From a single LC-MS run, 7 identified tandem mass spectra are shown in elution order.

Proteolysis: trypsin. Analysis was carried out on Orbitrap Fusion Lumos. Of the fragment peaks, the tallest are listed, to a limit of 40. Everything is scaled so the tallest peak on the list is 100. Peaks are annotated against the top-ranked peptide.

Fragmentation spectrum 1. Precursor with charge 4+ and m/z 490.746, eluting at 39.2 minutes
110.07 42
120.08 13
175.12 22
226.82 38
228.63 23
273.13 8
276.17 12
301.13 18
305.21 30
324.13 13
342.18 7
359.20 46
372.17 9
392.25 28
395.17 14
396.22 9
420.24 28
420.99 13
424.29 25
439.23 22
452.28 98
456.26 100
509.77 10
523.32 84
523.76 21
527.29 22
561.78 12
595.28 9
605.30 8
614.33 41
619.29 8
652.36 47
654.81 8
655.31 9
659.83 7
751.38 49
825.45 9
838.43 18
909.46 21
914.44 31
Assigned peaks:
175.12	y1
359.20	y3
456.26	y4
228.63	y4(2+)
527.29	y5
614.33	y6
751.38	y7
914.44	y8
561.78	y10(2+)
619.29	y11(2+)
654.81	y12(2+)
452.28	b1
523.32	b2
652.36	b3
838.43	b5
909.46	b6
523.76	b7(2+)
605.30	b8(2+)
342.18	y3-17
439.23	y4-17
424.29	a1
273.13	int. HY-28
301.13	int. HY
324.13	int. DAH
372.17	int. AHY
395.17	int. ADAH
110.07	imm(H)
120.08	imm(F)
305.21	whole tag
655.31	y12(2+)+i
Sequence: [TMTpro]-FAEADAHYHSAPPSR
Reliability: high, 99%
PTMs: a TMTpro tag on the N-terminus; Theoretical neutral mass: 1958.9560 Da; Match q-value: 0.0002; Neutral mass: 1958.955 Da

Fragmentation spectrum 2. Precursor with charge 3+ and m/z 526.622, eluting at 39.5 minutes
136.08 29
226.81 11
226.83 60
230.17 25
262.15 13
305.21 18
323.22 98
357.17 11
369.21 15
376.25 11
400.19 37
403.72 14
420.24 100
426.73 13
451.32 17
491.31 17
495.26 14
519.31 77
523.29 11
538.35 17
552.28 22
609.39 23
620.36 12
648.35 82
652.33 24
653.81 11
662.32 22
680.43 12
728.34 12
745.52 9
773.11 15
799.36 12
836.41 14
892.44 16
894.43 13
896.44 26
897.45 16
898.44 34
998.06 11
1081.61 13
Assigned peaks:
451.32	y1
538.35	y2
609.39	y3
680.43	y4
376.25	b1
523.29	b2
652.33	b3
799.36	b4
898.44	b5
305.21	whole tag
Sequence: [TMTpro]-AM[Oxidation]EM[Oxidation]VAASK[TMTpro]
Reliability: high, 99%
PTMs: a TMTpro tag on the N-terminus, oxidation on M2, oxidation on M4 and a TMTpro tag on K9; Theoretical neutral mass: 1576.8450 Da; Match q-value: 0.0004; Neutral mass: 1576.844 Da

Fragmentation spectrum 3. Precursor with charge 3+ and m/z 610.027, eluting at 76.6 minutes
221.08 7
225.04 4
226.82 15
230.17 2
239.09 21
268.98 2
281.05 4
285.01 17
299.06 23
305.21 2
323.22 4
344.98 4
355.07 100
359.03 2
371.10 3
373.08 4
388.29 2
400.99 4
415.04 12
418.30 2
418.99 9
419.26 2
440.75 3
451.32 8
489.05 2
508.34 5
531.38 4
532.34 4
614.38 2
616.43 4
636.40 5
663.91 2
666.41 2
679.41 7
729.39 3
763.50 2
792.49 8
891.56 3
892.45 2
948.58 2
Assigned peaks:
451.32	y1
508.34	y2
636.40	y4
440.75	y6(2+)
419.26	b1
532.34	b2
679.41	b3
792.49	b4
891.56	b5
948.58	b6
305.21	whole tag
Sequence: [TMTpro]-NIFLVGPM[Oxidation]GAGK[TMTpro]
Reliability: fairly high, 90%
PTMs: a TMTpro tag on the N-terminus, oxidation on M8 and a TMTpro tag on K12; Theoretical neutral mass: 1827.0574 Da; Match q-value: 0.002; Neutral mass: 1827.059 Da

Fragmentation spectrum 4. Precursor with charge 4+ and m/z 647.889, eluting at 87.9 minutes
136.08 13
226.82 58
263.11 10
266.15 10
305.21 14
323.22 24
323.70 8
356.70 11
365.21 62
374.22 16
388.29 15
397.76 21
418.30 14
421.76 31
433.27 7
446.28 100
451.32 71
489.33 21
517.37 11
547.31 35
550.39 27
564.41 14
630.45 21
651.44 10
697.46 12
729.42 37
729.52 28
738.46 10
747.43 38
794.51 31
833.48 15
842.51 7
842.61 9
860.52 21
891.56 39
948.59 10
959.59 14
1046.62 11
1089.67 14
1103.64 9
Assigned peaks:
451.32	y1
550.39	y2
697.46	y3
794.51	y4
397.76	y4(2+)
891.56	y5
446.28	y5(2+)
1089.67	y7
433.27	b2
547.31	b3
747.43	b5
860.52	b6
959.59	b7
1046.62	b8
1103.64	b9
729.42	b5-18
842.51	b6-18
305.21	whole tag
Sequence: [TMTpro]-GANVTLVSGPVSLPTPPFVK[TMTpro]
Reliability: high, 99%
PTMs: a TMTpro tag on the N-terminus and a TMTpro tag on K20; Theoretical neutral mass: 2587.5235 Da; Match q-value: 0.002; Neutral mass: 2587.527 Da

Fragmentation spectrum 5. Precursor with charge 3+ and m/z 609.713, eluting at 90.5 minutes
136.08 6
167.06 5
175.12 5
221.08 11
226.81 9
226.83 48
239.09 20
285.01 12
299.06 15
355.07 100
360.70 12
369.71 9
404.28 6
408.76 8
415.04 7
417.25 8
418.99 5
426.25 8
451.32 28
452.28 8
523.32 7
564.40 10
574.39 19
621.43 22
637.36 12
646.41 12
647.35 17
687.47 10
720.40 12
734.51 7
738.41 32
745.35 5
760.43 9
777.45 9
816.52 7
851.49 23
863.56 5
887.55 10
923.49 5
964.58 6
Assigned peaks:
451.32	y1
564.40	y2
621.43	y3
734.51	y4
863.56	y5
452.28	b1
523.32	b2
637.36	b3
738.41	b4
851.49	b5
964.58	b6
720.40	b4-18
Sequence: [TMTpro]-FANTLLELGIK[TMTpro]
Reliability: high, 99%
PTMs: a TMTpro tag on the N-terminus and a TMTpro tag on K11; Theoretical neutral mass: 1826.1163 Da; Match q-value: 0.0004; Neutral mass: 1826.117 Da

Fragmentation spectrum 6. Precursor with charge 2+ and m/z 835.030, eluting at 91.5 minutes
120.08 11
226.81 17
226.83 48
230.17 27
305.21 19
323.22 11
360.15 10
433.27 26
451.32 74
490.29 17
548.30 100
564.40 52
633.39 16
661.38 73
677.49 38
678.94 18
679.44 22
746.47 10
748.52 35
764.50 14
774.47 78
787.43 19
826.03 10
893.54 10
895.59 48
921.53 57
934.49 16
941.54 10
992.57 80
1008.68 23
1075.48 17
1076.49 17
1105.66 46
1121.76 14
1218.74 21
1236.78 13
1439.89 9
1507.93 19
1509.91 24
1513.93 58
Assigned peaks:
451.32	y1
564.40	y2
677.49	y3
748.52	y4
895.59	y5
1008.68	y6
1121.76	y7
1236.78	y8
433.27	b1
548.30	b2
661.38	b3
774.47	b4
921.53	b5
992.57	b6
1105.66	b7
1218.74	b8
633.39	a3
746.47	a4
893.54	a5
826.03	parent-18(2+)
120.08	imm(F)
305.21	whole tag
Sequence: [TMTpro]-QDIIFAILK[TMTpro]
Reliability: high, 99%
PTMs: a TMTpro tag on the N-terminus and a TMTpro tag on K9; Theoretical neutral mass: 1668.0471 Da; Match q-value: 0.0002; Neutral mass: 1668.045 Da

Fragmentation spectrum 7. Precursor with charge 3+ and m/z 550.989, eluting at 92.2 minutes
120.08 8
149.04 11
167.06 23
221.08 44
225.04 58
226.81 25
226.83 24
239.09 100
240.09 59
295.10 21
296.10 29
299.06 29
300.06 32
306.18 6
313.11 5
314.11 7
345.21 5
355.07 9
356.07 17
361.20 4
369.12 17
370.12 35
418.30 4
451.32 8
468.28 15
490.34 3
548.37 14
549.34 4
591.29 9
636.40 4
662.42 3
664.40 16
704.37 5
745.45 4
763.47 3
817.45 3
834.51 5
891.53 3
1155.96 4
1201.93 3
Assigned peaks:
361.20	y2
591.29	y4
704.37	y5
817.45	y6
468.28	b1
664.40	b3
763.47	b4
834.51	b5
745.45	b4-18
636.40	a3
Sequence: [TMTpro]-YPVVALITEWR
Reliability: fairly high, 90%
PTMs: a TMTpro tag on the N-terminus; Theoretical neutral mass: 1649.9466 Da; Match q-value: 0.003; Neutral mass: 1649.945 Da